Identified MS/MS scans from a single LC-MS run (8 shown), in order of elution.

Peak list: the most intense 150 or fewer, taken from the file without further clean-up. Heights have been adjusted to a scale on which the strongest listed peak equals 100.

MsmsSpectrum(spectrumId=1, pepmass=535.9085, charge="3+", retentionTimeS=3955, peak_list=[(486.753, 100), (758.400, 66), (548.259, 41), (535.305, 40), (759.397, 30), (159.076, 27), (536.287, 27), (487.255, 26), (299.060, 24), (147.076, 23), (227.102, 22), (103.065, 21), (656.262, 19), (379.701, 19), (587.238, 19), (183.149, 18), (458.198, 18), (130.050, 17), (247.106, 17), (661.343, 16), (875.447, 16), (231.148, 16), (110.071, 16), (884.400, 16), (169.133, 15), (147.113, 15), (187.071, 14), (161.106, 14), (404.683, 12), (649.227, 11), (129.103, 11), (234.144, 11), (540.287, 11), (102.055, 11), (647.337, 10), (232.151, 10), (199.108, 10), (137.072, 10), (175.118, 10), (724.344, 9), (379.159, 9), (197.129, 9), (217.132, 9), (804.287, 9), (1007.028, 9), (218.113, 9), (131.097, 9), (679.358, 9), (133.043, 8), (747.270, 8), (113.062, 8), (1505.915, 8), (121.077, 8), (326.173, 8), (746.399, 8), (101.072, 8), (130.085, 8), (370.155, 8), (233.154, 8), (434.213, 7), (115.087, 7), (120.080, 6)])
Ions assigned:
102.055 → imm E
133.043 → imm C(cam)
175.118 → y1
379.701 → y6(2+)
434.213 → y3
458.198 → b4
548.259 → y4
587.238 → b5
661.343 → y5
747.270 → b6
758.400 → y6
759.397 → y6 isotope
Top hit: ARDDEC(cam)TPINVC(cam)R (confident)
Molecular formula: C62H104N22O24S2
Cleavages seen: 8 of 12
Observed mass: 1604.704 Da

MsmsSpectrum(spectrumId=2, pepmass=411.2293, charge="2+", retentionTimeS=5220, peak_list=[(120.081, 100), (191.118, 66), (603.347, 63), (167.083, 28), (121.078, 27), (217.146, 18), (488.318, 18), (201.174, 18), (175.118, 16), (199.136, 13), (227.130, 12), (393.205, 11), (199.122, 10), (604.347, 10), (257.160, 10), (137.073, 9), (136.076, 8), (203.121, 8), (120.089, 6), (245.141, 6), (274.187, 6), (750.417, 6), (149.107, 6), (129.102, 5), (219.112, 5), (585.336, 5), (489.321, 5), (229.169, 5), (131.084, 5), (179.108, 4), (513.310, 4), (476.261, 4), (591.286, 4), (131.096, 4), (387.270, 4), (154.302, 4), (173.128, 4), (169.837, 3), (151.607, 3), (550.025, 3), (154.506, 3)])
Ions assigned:
120.081 → imm F
175.118 → y1
191.118 → a2
219.112 → b2
257.160 → y2-NH3
274.187 → y2
387.270 → y3
488.318 → y4
489.321 → y4 isotope
585.336 → y5-H2O
603.347 → y5
604.347 → y5 isotope
750.417 → y6
Top hit: AFDTIVR (confident)
Molecular formula: C37H60N10O11
Cleavages seen: 6 of 6
Observed mass: 820.444 Da

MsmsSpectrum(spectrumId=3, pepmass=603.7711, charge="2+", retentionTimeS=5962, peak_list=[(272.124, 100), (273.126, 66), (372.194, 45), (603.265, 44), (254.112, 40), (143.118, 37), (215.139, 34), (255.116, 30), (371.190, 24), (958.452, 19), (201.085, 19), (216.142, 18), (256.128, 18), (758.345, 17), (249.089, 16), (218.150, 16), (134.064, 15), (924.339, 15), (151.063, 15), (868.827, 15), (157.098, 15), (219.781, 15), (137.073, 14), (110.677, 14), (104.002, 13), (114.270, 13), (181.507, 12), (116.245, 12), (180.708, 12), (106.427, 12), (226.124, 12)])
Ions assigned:
218.150 → y2
249.089 → b2
758.345 → y6
958.452 → y8
Top hit: TM(ox)TVDDYFAK (probable)
Molecular formula: C53H79N11O19S
Cleavages seen: 3 of 9
Observed mass: 1205.528 Da

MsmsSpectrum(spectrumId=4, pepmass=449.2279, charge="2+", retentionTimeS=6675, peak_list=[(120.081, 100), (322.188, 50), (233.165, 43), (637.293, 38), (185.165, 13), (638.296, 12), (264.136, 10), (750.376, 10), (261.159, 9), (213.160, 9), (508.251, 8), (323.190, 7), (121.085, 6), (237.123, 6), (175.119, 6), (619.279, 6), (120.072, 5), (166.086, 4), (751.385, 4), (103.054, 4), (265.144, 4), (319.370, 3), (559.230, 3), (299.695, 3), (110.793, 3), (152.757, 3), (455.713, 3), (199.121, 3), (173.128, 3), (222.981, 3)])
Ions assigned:
120.081 → imm F
121.085 → imm F isotope
175.119 → y1
233.165 → a2
261.159 → b2
322.188 → y2
323.190 → y2 isotope
508.251 → y4
619.279 → y5-H2O
637.293 → y5
638.296 → y5 isotope
750.376 → y6
751.385 → y6 isotope
Top hit: FLEADFR (confident)
Molecular formula: C42H60N10O12
Cleavages seen: 5 of 6
Observed mass: 896.441 Da

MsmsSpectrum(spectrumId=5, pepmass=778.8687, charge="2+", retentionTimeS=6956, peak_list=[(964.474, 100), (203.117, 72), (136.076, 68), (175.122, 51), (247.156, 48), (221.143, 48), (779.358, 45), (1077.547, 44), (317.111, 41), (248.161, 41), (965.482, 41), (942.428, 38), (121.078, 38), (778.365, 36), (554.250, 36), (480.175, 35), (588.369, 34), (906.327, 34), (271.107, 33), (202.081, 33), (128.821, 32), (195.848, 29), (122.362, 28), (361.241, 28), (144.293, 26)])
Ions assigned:
136.076 → imm Y
202.081 → b3
317.111 → b4
361.241 → y3
480.175 → b5
588.369 → y5
964.474 → y8
965.482 → y8 isotope
1077.547 → y9
Top hit: GGSDYIEC(cam)SVQITK (probable)
Molecular formula: C65H105N17O25S
Cleavages seen: 6 of 13
Observed mass: 1555.723 Da

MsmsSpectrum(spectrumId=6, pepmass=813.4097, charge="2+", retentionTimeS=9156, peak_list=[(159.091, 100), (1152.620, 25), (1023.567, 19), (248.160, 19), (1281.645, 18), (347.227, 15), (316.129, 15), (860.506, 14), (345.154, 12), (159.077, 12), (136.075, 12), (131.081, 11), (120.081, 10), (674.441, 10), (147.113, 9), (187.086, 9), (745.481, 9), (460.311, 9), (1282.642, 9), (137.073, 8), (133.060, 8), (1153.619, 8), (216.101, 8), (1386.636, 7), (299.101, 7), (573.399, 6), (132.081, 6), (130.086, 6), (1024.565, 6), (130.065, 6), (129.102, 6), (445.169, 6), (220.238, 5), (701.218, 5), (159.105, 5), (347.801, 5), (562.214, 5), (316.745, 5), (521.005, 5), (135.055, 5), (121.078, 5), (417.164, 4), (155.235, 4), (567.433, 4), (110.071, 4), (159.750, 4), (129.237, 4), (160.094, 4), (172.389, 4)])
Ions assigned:
129.102 → y1-H2O
130.086 → y1-NH3
131.081 → a2
136.075 → imm Y
147.113 → y1
159.077 → b2
159.091 → imm W
160.094 → imm W isotope
248.160 → y2
316.129 → int. WE
345.154 → b3
347.227 → y3
445.169 → int. WEE
460.311 → y4
573.399 → y5
674.441 → y6
745.481 → y7
860.506 → y8
1023.567 → y9
1024.565 → y9 isotope
1152.620 → y10
1153.619 → y10 isotope
1281.645 → y11
1282.642 → y11 isotope
Top hit: SAWEEYDATLLVTK (confident)
Molecular formula: C74H112N16O25
Cleavages seen: 12 of 13
Observed mass: 1624.805 Da

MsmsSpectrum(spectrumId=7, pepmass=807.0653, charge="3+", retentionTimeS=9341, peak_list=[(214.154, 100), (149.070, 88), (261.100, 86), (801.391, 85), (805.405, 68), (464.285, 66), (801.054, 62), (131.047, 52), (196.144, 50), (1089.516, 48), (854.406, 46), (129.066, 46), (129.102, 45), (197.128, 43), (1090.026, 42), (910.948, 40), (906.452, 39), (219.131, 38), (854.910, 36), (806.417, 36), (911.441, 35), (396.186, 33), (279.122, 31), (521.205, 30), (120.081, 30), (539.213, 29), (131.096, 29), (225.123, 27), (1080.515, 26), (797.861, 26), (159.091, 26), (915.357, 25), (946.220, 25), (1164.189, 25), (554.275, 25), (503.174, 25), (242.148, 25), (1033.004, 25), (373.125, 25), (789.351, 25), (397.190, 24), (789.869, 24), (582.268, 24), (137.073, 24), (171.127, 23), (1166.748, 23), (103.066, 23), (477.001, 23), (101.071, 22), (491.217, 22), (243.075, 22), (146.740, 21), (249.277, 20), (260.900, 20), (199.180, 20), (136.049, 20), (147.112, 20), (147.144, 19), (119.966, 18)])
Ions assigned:
101.071 → a1
120.081 → imm F
129.102 → y1-H2O
147.112 → y1
159.091 → imm W
214.154 → a2
225.123 → b2-NH3
242.148 → b2
396.186 → b5-NH3
464.285 → y4
582.268 → b6-NH3
789.351 → y14-NH3(2+)
797.861 → y14(2+)
801.054 → parent-H2O(3+)
801.391 → parent-H2O(3+) isotope
805.405 → y7
854.406 → y15(2+)
854.910 → y15(2+) isotope
906.452 → y8
910.948 → y16(2+)
1080.515 → y20-H2O(2+)
1089.516 → y20(2+)
1090.026 → y20(2+) isotope
Top hit: QIGGGWLLQDSDDKTPEDLGFK (probable)
Molecular formula: C107H163N27O37
Cleavages seen: 8 of 21
Observed mass: 2418.174 Da

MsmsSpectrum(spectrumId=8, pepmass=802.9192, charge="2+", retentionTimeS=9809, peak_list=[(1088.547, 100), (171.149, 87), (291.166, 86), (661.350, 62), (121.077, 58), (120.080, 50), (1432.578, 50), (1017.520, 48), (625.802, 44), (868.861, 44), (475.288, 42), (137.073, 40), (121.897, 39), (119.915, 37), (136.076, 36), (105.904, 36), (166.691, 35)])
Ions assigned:
120.080 → imm F
171.149 → a2
291.166 → y3
475.288 → y5
661.350 → y7
1017.520 → y10
1088.547 → y11
Top hit: VVNGFADQIADALSGK (probable)
Molecular formula: C70H113N19O24
Cleavages seen: 5 of 15
Observed mass: 1603.824 Da

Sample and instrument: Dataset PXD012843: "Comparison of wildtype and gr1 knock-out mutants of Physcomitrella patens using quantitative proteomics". The sample was prepared from Physcomitrium patens. The study asks how loss of the plastid/mitochondrial glutathione reductase GR1 affects the moss proteome and redox balance. Wild-type background (redox sensor line) and gr1 knockout protonema were metabolically labelled with 15N and mixed, under low light or after 1 h of high light, with one label swap per light condition. Experimental condition: material: protonema; treatment: low light; mixed genotypes: wild type background (plastid roGFP2 sensor line) and gr1 knockout. Enzyme used for proteolysis: trypsin. Measured on Q Exactive (HCD).